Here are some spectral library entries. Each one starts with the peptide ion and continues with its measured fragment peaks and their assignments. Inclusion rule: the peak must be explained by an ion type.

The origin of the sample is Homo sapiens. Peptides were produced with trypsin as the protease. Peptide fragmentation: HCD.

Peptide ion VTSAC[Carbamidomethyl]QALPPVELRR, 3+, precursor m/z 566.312
131.081 6 int SA-CO
133.043 27 imm C(cam)
159.077 13 int SA
161.092 6 int TS-CO
171.077 17 int TS-H2O
172.108 5 int QA-CO
173.129 60 a2
175.119 37 y1
183.113 20 b2-H2O
189.087 6 int TS
200.103 9 int QA
201.123 28 b2
204.080 8 int AC[Carbamidomethyl]-CO
222.656 4 y3^2+
232.075 14 int AC[Carbamidomethyl]
270.145 24 b3-H2O
289.097 29 int C[Carbamidomethyl]Q
301.096 5 int SAC[Carbamidomethyl]-H2O
313.187 10 int QAL
319.106 10 int SAC[Carbamidomethyl]
341.182 7 b4-H2O
360.134 36 int AC[Carbamidomethyl]Q
385.238 17 y6^2+
423.223 5 int PPVE
425.250 17 y7-NH3^2+
431.170 9 int AC[Carbamidomethyl]QA
433.764 100 y7^2+
444.304 6 y3
447.165 5 int SAC[Carbamidomethyl]Q
490.306 31 y8^2+
525.824 41 y9^2+
573.346 5 y4
581.341 21 y10-NH3^2+
589.854 33 y10^2+
669.870 52 y11^2+
692.408 21 int PPVELR
705.388 31 y12^2+
740.392 6 y13-NH3^2+
748.904 76 y13^2+
752.439 9 y6-NH3
769.471 13 y6
799.428 42 y14^2+
848.507 4 y7-H2O
849.494 46 y7-NH3
866.521 71 y7
979.598 6 y8
1033.615 4 y9-NH3
1050.633 6 y9
ID confidence: 0.99

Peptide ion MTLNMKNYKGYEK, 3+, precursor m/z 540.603
129.102 100 y1-H2O
130.086 29 y1-NH3
136.076 27 imm Y
147.113 35 y1
187.144 77 int TL-CO
193.097 16 int GY-CO
197.129 9 int TL-H2O
205.101 51 a2
211.108 8 y3-H2O^2+
215.085 18 b2-H2O
215.139 23 int TL
218.096 12 int NM-CO
221.092 7 int GY
228.134 33 int LN
233.095 34 b2
246.090 5 int NM
258.145 21 y2-H2O
260.142 10 int MK
276.155 18 y2
311.172 5 int TLN-H2O
328.169 9 b3-H2O
329.182 25 int TLN
374.185 6 int NMK
439.217 11 y3
460.220 8 b4
478.229 5 y4-H2O
488.230 4 int NMKN
496.239 49 y4
515.271 9 y8^2+
534.303 6 int KNYK
580.791 13 y9^2+
606.323 6 y5-H2O
624.335 24 y5
629.300 12 y10-NH3^2+
629.801 12 y10-NH3^2+ M+1
637.812 28 y10^2+
694.352 17 y11^2+
744.878 19 y12^2+
787.398 21 y6
833.397 5 b7
883.428 9 y7-H2O
884.418 9 y7-NH3
901.442 47 y7
1029.536 29 y8
1160.577 12 y9
1257.590 7 y10-NH3
1274.618 18 y10
ID confidence: 0.99

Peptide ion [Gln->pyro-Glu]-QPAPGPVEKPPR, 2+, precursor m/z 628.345
127.087 2 int PG-CO
155.082 5 int PG
175.120 13 y1
181.098 2 a2
226.119 3 int APG
252.136 4 a3
272.173 5 y2
323.209 11 int KPP
326.174 2 int PVE
351.206 5 int PGPV
352.195 2 y3-NH3
369.226 56 y3
406.209 5 a5
411.746 15 y7^2+
434.207 20 b5
440.259 10 y8^2+
480.250 12 int PGPVE
488.784 100 y9^2+
497.323 26 y4
524.305 18 y10^2+
531.256 3 b6
602.332 3 a7
608.341 12 int PGPVEK
619.334 3 p-H2O^2+
619.841 4 p-NH3^2+
626.366 26 y5
630.328 5 b7
725.432 4 y6
822.485 31 y7
879.513 23 y8
976.561 11 y9
ID confidence: 0.99

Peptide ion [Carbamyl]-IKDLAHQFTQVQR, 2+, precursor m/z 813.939
120.082 7 imm F
129.103 50 a1
175.121 30 y1
201.125 3 int DL-CO
209.105 5 int AH
228.134 4 int QV
229.118 4 int DL
244.129 8 int KD
266.125 5 int HQ
268.166 6 b2-NH3
285.193 6 b2
286.151 7 y2-NH3
303.177 9 y2
322.190 4 int LAH
337.164 4 int AHQ
357.213 19 int KDL
382.208 6 b3-H2O
383.192 7 b3-NH3
400.219 18 b3
402.245 7 y3
428.250 18 int KDLA
437.212 4 int DLAH
496.277 4 b4-NH3
513.306 5 b4
522.273 20 y8^2+
530.304 9 y4
557.793 6 y9^2+
614.330 9 y10^2+
631.353 21 y5
663.335 3 y11-NH3^2+
671.846 19 y11^2+
693.406 3 a6
704.374 4 b6-NH3
721.402 5 b6
727.379 6 y12-NH3^2+
735.894 38 y12^2+
778.420 50 y6
805.426 16 p-NH3^2+
888.472 6 y7-H2O
889.454 10 y7-NH3
906.481 75 y7
1026.511 6 y8-NH3
1043.538 100 y8
1097.549 5 y9-NH3
1114.574 63 y9
1227.659 23 y10
1342.685 33 y11
1470.775 3 y12
ID confidence: 0.99